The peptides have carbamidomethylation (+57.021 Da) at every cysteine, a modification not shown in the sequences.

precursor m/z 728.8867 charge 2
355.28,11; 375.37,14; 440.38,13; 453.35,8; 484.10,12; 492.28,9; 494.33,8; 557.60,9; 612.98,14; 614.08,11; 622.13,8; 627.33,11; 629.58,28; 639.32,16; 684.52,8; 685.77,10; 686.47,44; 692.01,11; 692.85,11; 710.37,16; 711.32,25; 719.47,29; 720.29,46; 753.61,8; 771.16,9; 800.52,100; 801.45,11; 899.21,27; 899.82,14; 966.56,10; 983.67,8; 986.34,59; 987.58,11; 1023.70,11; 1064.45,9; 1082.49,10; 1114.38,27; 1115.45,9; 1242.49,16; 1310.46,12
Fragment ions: y(6) 686.47, y(7) +N 800.52, y(8) +V 899.21, y(9) +S 986.34, y(10) +Q 1114.38, y(10)^2+ 557.60, y(12) +GA 1242.49, b(8) 771.16, b(11) +PDV 1082.49, b(13) +EV 1310.46, b(7)-H2O 639.32, b(11)-H2O 1064.45, y(7) M+1 801.45, y(10) M+1 1115.45
Candidate peptides:
1. TLGAQSVNPDVEVK, high
Mods: none
Formula: C62H105N17O23
Explained intensity: 49%
Cleavages seen: 8 of 13
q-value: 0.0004
From protein: Purine-binding protein (CLNEO_05690, A0A136WJ53)
Protein positions: 191-204
Protein's organism: Anaerotignum neopropionicum
Observed mass: 1455.759 Da
Specificity: one end was not made by the enzyme
Stretches of unproven order: T1-L2, G3-A4, P9-V11, E12-V13

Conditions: Organisms in this study: Acetobacterium wieringae and Anaerotignum neopropionicum DSM 3847. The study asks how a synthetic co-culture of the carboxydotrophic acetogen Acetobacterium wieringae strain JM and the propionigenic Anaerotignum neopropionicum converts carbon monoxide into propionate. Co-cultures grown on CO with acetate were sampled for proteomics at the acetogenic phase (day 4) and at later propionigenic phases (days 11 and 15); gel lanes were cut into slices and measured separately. Recorded for this sample: strain: Acetobacterium wieringae strain JM + Anaerotignum neopropionicum DSM 3847; material: cell pellet; treatment: carbon monoxide with 20 mM acetate; medium: basal medium with 1 mM formate, 0.1 g/L yeast extract, 20 mM acetate, CO/N2/CO2 (50:30:20) headspace; time: day 15; extract: SDS lysate, in-gel trypsin digest; fraction: gel slice 3. Enzyme: trypsin. The mass spectrometer used was LTQ Orbitrap, with CID as the fragmentation method. Fragment tolerance: 0.5 m/z.